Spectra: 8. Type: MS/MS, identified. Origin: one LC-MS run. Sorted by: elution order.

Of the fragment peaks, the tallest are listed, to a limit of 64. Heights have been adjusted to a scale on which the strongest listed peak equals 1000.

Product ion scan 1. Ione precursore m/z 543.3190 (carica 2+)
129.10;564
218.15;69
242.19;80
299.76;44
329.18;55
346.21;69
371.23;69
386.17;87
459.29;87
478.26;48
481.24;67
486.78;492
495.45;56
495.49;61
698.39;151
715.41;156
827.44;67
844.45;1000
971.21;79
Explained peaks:
844.45  y7
129.10  y1-H2O
486.78  y8²⁺
715.41  y6
698.39  y6-NH3
386.17  internal EQQ
459.29  y4
242.19  b2
218.15  y2
346.21  y3
371.23  b3
329.18  y3-NH3
478.26  y8-NH3²⁺
First choice: LKEQQLQAK (high, 99%)
Elemental formula: C47H84N14O15
Matched intensity: 89%
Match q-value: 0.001
Observed mass: 1084.623 Da
Order not shown by the fragments: A8-K9

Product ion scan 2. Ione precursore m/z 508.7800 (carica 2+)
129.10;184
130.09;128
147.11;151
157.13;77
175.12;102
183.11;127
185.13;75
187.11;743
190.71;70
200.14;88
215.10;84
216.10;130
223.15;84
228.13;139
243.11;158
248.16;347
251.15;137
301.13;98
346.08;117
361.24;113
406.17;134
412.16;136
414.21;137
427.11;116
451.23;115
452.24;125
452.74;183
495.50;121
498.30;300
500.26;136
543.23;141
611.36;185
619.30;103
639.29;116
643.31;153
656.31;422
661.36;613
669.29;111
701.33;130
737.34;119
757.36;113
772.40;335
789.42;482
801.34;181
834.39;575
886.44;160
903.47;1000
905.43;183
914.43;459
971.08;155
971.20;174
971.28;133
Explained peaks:
903.47  y7
661.36  y5
789.42  y6
656.31  b5
248.16  y2
772.40  y6-NH3
498.30  y4
129.10  y1-H2O
886.44  y7-NH3
243.11  internal NQ
147.11  y1
543.23  internal NQYH
228.13  b2
251.15  internal HI
414.21  internal YHI
500.26  precursor-NH3²⁺
406.17  internal NQY
130.09  y1-NH3
452.24  y7²⁺
639.29  b5-NH3
361.24  y3
301.13  internal YH
200.14  a2
223.15  internal HI-CO
First choice: INQYHITK (high, 99%)
Elemental formula: C46H73N13O13
Matched intensity: 54%
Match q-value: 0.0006
Observed mass: 1015.545 Da
Order not shown by the fragments: none

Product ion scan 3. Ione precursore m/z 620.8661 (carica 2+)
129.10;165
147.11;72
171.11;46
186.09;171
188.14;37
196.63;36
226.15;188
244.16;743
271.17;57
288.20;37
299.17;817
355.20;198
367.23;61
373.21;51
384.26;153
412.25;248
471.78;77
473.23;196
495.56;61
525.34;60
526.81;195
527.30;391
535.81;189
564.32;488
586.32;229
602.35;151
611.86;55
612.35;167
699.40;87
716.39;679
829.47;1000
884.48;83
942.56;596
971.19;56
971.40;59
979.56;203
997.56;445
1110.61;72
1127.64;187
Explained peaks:
829.47  y7
299.17  b3
244.16  y2
716.39  y6
942.56  y8
564.32  y10²⁺
997.56  b9
527.30  y9-NH3²⁺
412.25  b4
979.56  b9-H2O
355.20  y3-H2O
473.23  internal NTKE
526.81  y9-H2O²⁺
535.81  y9²⁺
226.15  y2-H2O
1127.64  y10
186.09  internal GQ
612.35  precursor-NH3²⁺
129.10  y1-H2O
384.26  a4
602.35  y5
471.78  y8²⁺
1110.61  y10-NH3
147.11  y1
525.34  b5
271.17  a3
611.86  precursor-H2O²⁺
373.21  y3
171.11  b2
First choice: IGQLLNTKEPK (high, 99%)
Elemental formula: C55H97N15O17
Matched intensity: 92%
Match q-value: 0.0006
Observed mass: 1239.718 Da
Order not shown by the fragments: T7-K8

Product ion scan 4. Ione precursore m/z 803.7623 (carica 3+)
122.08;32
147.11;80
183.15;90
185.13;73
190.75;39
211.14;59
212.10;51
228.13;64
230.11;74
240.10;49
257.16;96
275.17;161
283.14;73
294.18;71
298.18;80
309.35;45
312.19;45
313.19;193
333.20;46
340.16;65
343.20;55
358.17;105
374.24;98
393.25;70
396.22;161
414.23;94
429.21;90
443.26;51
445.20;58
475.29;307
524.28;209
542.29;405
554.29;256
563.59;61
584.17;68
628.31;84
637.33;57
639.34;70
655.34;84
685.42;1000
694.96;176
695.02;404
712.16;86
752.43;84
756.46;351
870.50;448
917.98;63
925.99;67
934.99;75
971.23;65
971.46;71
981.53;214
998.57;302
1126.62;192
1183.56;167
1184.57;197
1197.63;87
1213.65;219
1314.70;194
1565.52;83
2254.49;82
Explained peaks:
685.42  y6
870.50  y8
542.29  b5
756.46  y7
475.29  y4
998.57  y9
554.29  internal PISQQ
1213.65  y11
981.53  y9-NH3
524.28  b5-H2O
1314.70  y12
313.19  b3
1126.62  y10
275.17  y2
396.22  b4-H2O
358.17  internal QTQ
374.24  y3
257.16  y2-H2O
414.23  b4
183.15  internal PI-CO
429.21  internal AQTQ
655.34  internal PISQQT
752.43  b7
147.11  y1
298.18  internal PIS
230.11  internal QT
185.13  b2
283.14  internal NAP
294.18  internal PLT-H2O
639.34  b6
925.99  y17-NH3²⁺
340.16  internal QTQ-H2O
228.13  internal VQ
211.14  internal PI
445.20  internal SQQT
212.10  internal QT-H2O
312.19  internal PLT
First choice: IAQTQPISQQTSQQNAPLTVQK (high, 99%)
Elemental formula: C102H173N31O36
Matched intensity: 74%
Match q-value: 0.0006
Observed mass: 2408.265 Da
Order not shown by the fragments: I1-A2, S8-Q10, P17-L18

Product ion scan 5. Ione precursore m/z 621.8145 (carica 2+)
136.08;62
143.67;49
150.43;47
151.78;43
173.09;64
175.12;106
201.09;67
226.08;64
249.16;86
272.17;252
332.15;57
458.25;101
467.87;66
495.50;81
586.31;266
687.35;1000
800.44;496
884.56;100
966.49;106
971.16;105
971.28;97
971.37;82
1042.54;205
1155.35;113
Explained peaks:
687.35  y5
800.44  y6
586.31  y4
272.17  y2
1042.54  y8
175.12  y1
458.25  y3
201.09  b2
173.09  a2
First choice: AENQLTQWPR (high, 99%)
Elemental formula: C54H83N17O17
Matched intensity: 69%
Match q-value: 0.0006
Observed mass: 1241.614 Da
Order not shown by the fragments: A1-E2, N3-Q4

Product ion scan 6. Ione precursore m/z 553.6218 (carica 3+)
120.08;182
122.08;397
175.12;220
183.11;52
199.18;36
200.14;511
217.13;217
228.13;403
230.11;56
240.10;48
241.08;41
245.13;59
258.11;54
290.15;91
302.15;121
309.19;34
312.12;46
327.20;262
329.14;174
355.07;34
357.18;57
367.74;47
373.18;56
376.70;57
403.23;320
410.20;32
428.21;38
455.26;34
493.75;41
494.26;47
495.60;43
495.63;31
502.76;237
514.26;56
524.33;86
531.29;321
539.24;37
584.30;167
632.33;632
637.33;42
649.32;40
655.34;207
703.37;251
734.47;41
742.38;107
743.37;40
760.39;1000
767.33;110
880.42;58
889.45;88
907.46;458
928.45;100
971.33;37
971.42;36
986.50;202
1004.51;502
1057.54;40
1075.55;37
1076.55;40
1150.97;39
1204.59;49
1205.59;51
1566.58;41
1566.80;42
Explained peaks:
760.39  y7
632.33  y5
200.14  a2
1004.51  y9
907.46  y8
228.13  b2
531.29  y4
403.23  y3
327.20  b3
703.37  y6
502.76  y9²⁺
175.12  y1
217.13  internal PF-CO
655.34  b6
986.50  y9-H2O
120.08  imm F
329.14  internal QEA
584.30  b5
302.15  internal PFG
742.38  y7-H2O
290.15  y2
889.45  y8-H2O
245.13  internal PF
357.18  internal VQE
514.26  y4-NH3
373.18  internal APFG
230.11  internal TQ
258.11  internal QE
1205.59  y11 M+1
1204.59  y11
240.10  internal QE-H2O
494.26  y9-H2O²⁺ M+1
637.33  b6-H2O
493.75  y9-H2O²⁺
1057.54  y10-H2O
1076.55  y10 M+1
428.21  internal VQEA
1075.55  y10
455.26  b4
309.19  b3-H2O
First choice: NLVQEAPFGATQLDR (high, 99%)
Elemental formula: C72H115N21O24
Matched intensity: 83%
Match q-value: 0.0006
Observed mass: 1657.844 Da
Order not shown by the fragments: N1-L2

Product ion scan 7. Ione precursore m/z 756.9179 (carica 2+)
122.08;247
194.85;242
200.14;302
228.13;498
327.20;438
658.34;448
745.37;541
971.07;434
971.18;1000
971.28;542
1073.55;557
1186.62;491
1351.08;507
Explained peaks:
1073.55  y10
745.37  y7
228.13  b2
1186.62  y11
658.34  y6
327.20  b3
200.14  a2
First choice: NLVISQISPDIEGK (fairly high, 90%)
Elemental formula: C66H113N17O23
Matched intensity: 52%
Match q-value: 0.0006
Observed mass: 1511.821 Da
Order not shown by the fragments: N1-L2, S5-I7, P9-K14

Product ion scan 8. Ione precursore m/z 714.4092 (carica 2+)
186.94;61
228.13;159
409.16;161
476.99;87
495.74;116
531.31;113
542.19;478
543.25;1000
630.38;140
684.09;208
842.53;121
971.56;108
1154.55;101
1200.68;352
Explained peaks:
1200.68  y11
228.13  b2
630.38  y6
842.53  y8
531.31  y5
First choice: VQTEQLVVGDLVK (fairly high, 90%)
Elemental formula: C63H110N16O21
Matched intensity: 28%
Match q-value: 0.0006
Observed mass: 1426.804 Da
Order not shown by the fragments: V1-Q2, T3-Q5, L6-V7, G9-K13

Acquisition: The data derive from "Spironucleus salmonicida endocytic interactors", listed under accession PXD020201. The sample material stems from Spironucleus salmonicida. Native anti-HA co-immunoprecipitation from wild-type and HA-CHC transgenic S. salmonicida trophozoites without cross-linking; SDS-PAGE, Instant blue staining, in-gel trypsin digestion; label-free LC-MS/MS on Orbitrap Fusion Lumos; Scaffold spectral-count filtering. Sample details: extract: native anti-HA co-immunoprecipitation eluate. Digested with trypsin. MS/MS acquired on Orbitrap Fusion Lumos.